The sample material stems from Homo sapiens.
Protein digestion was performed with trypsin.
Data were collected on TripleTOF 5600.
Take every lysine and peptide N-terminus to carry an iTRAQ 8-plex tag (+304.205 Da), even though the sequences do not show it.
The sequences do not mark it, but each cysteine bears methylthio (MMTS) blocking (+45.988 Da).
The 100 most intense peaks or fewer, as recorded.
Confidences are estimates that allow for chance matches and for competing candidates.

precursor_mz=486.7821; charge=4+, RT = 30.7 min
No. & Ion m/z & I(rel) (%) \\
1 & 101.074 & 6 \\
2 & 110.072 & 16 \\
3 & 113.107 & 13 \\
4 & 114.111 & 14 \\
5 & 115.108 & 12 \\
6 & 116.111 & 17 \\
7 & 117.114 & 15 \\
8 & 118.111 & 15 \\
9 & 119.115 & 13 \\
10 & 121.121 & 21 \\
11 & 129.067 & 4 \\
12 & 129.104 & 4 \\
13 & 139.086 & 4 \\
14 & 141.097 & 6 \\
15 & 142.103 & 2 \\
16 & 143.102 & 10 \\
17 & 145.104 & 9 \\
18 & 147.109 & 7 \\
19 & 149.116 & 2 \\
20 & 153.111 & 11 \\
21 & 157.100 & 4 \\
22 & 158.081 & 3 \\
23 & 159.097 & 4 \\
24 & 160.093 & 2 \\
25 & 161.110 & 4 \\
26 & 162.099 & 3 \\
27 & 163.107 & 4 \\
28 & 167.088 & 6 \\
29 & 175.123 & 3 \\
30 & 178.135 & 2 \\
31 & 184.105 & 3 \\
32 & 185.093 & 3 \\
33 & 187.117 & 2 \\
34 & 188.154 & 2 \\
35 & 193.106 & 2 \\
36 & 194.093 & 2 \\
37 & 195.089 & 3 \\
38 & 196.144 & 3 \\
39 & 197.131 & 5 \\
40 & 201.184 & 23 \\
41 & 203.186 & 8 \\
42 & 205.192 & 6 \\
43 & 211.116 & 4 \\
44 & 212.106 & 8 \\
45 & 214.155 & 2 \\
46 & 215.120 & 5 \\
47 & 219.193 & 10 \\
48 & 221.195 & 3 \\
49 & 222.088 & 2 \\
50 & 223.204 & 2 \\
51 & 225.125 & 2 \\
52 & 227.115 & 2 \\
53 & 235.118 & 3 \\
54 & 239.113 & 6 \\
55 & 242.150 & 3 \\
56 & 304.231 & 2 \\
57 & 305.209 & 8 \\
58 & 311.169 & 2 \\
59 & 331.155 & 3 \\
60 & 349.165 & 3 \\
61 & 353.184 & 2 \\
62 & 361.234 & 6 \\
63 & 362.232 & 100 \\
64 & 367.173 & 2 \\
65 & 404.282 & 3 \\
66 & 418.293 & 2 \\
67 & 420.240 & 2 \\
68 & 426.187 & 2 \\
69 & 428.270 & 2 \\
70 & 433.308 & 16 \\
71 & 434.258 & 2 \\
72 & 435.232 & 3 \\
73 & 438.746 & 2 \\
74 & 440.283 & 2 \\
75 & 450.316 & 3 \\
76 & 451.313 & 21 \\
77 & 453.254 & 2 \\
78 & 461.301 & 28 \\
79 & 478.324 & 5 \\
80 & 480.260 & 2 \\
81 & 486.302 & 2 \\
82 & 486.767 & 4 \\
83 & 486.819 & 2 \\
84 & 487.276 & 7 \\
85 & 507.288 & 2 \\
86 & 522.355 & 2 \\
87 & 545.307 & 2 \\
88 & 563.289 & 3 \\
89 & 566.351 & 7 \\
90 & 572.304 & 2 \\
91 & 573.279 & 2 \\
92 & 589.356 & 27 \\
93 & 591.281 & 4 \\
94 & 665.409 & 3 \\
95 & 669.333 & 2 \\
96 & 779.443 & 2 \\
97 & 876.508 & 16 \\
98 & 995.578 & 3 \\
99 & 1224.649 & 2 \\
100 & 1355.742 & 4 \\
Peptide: GVQLQTHPNVDK
Confidence: 99%
Competing matches: none found
Mods: only the fixed ones | Elemental formula: C71[13C]14H142N24[15N]2O25 | Monoisotopic mass: 1943.1050 Da | Cleavages seen: 9 of 11 | From protein: Coatomer subunit delta (ARCN1, P48444) | Position in protein: 324-335 | Observed mass: 1943.099 Da | Order not fixed by the main ion series: L4-T6
Peak annotations: y1 451.313; y2 566.351; y3 665.409; y4 779.443; y5 876.508; y6++ 507.288; y9 1355.742; b1 362.232; b2 461.301; b3 589.356; y8-H2O 1224.649; a2 433.308; int(TH-CO) 211.116; int(QL-CO) 214.155; int(HP) 235.118; int(TH) 239.113; int(QL) 242.150; int(PNV) 311.169; int(QTH) 367.173; imm H 110.072; tag ion 305.209; reporter ion 113.107; reporter ion 114.111; reporter ion 115.108; reporter ion 116.111; reporter ion 117.114; reporter ion 118.111; reporter ion 119.115; reporter ion 121.121